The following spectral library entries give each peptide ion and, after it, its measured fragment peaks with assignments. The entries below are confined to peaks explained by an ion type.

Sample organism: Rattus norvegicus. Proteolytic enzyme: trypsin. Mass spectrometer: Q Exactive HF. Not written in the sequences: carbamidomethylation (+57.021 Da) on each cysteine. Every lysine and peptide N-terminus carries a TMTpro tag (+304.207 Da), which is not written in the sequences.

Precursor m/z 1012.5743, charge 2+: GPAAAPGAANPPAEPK
305.214	49	tag ion
362.235	109	b1+
395.192	91	internal PPAE
411.198	55	internal PGAAN
451.319	45	y1+
502.330	44	a3+
530.325	140	b3+
548.372	659	y2+
573.367	61	a4+
601.362	407	b4+
644.404	63	a5+
659.404	56	y3-H2O+
672.399	735	b5+
677.416	81	y3+
748.451	46	y4+
826.473	47	b7+
845.504	161	y5+
869.515	40	a8+
897.510	125	b8+
924.546	79	y6-H2O+
942.556	999	y6+
968.548	133	b9+
1054.595	53	a10+
1056.599	72	y7+
1082.590	420	b10+
1127.637	34	y8+
1179.644	33	b11+
1352.748	177	y11+
1476.776	58	b14+
Estimated confidence: very high